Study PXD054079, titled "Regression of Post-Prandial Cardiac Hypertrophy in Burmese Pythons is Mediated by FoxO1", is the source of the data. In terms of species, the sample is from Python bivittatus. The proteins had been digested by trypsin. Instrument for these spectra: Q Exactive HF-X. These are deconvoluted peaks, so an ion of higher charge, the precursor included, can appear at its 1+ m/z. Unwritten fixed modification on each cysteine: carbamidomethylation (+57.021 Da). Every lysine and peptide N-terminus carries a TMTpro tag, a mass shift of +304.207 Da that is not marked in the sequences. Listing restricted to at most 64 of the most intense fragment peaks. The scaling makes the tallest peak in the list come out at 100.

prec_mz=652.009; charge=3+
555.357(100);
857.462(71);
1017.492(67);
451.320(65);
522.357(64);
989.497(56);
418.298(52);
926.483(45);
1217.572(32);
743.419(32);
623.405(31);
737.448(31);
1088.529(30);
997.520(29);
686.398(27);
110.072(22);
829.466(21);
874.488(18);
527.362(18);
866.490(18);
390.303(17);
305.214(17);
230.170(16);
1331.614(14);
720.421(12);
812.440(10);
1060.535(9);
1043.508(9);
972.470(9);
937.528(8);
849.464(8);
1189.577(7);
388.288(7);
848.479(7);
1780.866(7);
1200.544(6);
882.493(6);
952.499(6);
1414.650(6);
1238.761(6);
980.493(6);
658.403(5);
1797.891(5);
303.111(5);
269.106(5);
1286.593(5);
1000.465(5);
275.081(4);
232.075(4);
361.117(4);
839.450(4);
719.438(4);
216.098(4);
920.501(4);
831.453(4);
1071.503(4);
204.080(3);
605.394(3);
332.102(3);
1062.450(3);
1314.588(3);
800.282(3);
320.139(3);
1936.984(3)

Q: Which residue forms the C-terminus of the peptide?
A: Lysine (K).

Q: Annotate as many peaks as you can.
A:
- 110.072: imm(H)
- 204.080: int CA-CO
- 216.098: int NT
- 232.075: int CA
- 269.106: int HM
- 275.081: int NC
- 303.111: int MGN
- 305.214: cleaved tag
- 332.102: int GNC
- 361.117: int CAE
- 390.303: a1
- 418.298: b1
- 451.320: y1
- 522.357: y2
- 527.362: a2
- 555.357: b2
- 605.394: y3-H2O
- 623.405: y3
- 658.403: a3
- 686.398: b3
- 719.438: y4-H2O
- 720.421: y4-NH3
- 737.448: y4
- 743.419: b4
- 829.466: a5
- 839.450: b5-H2O
- 848.479: y5-H2O
- 849.464: y5-NH3
- 857.462: b5
- 866.490: y5
- 920.501: y6-NH3
- 937.528: y6
- 989.497: a6
- 1000.465: b6-NH3
- 1017.492: b6
- 1060.535: a7
- 1071.503: b7-NH3
- 1088.529: b7
- 1189.577: a8
- 1200.544: b8-NH3
- 1217.572: b8
- 1314.588: b9-NH3
- 1331.614: b9
- 1414.650: b10-H2O

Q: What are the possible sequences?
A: IHMGNCAENTAK - 0.99

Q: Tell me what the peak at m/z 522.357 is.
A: Assignment for m/z 522.357: y2, i.e. the last 2 residues (AK), charge 1+.